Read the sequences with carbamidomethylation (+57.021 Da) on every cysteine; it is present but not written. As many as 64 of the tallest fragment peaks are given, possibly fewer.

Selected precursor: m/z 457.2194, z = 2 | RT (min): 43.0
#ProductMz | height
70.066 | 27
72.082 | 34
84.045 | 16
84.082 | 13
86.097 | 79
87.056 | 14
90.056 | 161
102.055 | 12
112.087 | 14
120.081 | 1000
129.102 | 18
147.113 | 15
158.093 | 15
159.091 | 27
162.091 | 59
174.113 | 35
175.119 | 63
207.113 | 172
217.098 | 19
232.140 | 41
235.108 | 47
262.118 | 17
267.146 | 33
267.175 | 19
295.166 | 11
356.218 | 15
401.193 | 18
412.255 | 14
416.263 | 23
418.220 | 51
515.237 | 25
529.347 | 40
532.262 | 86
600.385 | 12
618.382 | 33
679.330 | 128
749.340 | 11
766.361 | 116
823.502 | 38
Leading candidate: FSFNWGR (99%)
Modified residues: none
Explained intensity: 73%
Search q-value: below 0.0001
Protein: Outer membrane protein beta-barrel domain-containing protein (MXAN_5716, Q1D0G9)
Location: 93-99
Organism: Myxococcus xanthus
Observed mass: 912.424 Da
Residues whose order the peaks leave open: none
Peak assignments:
87.06  N immonium
112.09  R-NH3 immonium
120.08  F immonium
158.09  y1-NH3
159.09  W immonium
175.12  y1
207.11  a2
217.10  b2-H2O
232.14  y2
235.11  b2
262.12  internal FN
401.19  y3-NH3
418.22  y3
515.24  y4-NH3
532.26  y4
679.33  y5
749.34  y6-NH3
766.36  y6

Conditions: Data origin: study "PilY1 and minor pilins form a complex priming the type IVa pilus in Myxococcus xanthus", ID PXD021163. The material is from Myxococcus xanthus DK 1622. Proteolysis was carried out with trypsin. The instrument used was Q Exactive.